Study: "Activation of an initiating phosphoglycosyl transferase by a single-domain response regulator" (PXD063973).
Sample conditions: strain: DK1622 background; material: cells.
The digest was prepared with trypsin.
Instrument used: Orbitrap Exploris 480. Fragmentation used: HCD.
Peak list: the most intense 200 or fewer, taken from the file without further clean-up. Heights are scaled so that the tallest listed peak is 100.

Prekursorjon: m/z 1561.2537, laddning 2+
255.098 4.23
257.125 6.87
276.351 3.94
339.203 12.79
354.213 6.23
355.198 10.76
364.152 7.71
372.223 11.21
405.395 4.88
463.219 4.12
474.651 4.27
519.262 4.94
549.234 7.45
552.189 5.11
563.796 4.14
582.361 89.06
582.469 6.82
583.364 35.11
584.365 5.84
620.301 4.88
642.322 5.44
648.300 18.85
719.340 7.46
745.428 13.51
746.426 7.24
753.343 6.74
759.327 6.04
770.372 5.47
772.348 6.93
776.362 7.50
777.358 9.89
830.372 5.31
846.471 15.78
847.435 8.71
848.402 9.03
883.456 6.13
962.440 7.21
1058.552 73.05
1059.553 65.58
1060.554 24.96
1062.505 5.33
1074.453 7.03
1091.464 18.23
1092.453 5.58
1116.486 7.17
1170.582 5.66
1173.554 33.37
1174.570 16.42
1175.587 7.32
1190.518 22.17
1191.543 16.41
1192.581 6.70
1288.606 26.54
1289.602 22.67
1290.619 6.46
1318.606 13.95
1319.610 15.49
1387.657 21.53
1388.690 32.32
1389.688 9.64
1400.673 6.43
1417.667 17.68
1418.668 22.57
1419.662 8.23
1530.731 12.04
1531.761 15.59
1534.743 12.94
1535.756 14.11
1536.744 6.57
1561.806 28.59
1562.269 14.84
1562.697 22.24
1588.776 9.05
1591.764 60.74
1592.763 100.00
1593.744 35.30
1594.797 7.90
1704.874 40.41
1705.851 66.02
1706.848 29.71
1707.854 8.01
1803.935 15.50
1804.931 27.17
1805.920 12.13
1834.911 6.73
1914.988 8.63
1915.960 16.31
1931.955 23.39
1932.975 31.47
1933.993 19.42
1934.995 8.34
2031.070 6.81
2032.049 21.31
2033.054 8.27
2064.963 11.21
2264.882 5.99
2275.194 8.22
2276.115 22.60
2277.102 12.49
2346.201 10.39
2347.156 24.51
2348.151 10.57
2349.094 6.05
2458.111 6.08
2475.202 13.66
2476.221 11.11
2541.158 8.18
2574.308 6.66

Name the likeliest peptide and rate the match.
GQAYEVQADEVQVLGFVDDPDTYPIQPK (0.99)

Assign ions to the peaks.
{"257.125": "b3", "339.203": "int(PIQ)", "354.213": "y3-H2O", "355.198": "y3-NH3", "364.152": "int(AYE)", "372.223": "y3", "463.219": "int(AYEV)", "549.234": "b5", "582.361": "y5", "583.364": "y5 isotope", "584.365": "y5 2nd isotope", "620.301": "a6", "648.300": "b6", "745.428": "y6", "746.426": "y6 isotope", "759.327": "b7-NH3", "776.362": "b7", "830.372": "b8-NH3", "846.471": "y7", "962.440": "b9", "1058.552": "y9", "1059.553": "y9 isotope", "1060.554": "y9 2nd isotope", "1074.453": "b10-NH3", "1091.464": "b10", "1190.518": "b11", "1288.606": "y11", "1289.602": "y11 isotope", "1318.606": "b12", "1319.610": "b12 isotope", "1387.657": "y12", "1417.667": "b13", "1418.668": "b13 isotope", "1419.662": "b13 2nd isotope", "1530.731": "b14", "1534.743": "y13", "1535.756": "y13 isotope", "1591.764": "y14", "1592.763": "y14 isotope", "1704.874": "y15", "1803.935": "y16", "1804.931": "y16 isotope", "1805.920": "y16 2nd isotope", "1931.955": "y17", "2031.070": "y18"}